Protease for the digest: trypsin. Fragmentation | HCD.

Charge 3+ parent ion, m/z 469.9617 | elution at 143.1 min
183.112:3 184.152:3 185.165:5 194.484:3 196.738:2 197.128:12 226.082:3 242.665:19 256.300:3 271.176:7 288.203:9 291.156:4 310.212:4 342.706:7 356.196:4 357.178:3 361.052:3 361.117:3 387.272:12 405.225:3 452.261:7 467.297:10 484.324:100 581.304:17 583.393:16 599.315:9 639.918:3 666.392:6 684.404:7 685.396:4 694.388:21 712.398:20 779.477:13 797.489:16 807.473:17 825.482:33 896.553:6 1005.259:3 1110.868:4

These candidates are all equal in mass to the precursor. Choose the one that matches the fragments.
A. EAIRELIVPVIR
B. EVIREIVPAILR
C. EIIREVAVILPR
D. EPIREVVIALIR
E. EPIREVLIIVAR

Answer: A
The matched b and y ions number 9 for A, 2 for B, 2 for C, 2 for D and 1 for E.

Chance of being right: 0.99
Peak labels:
| m/z | ion |
|---|---|
| 484.324 | y4 |
| 825.482 | b7 |
| 694.388 | b6-H2O |
| 712.398 | b6 |
| 242.665 | y4²⁺ |
| 581.304 | b5-H2O |
| 807.473 | b7-H2O |
| 583.393 | y5 |
| 797.489 | a7 |
| 197.128 | int. VP |
| 387.272 | y3 |
| 467.297 | y4-NH3 |
| 288.203 | y2 |
| 599.315 | b5 |
| 271.176 | y2-NH3 |
| 452.261 | b4-H2O |
| 684.404 | a6 |
| 291.156 | b5-H2O²⁺ |
| 310.212 | int. IVP |
| 639.918 | y11²⁺ |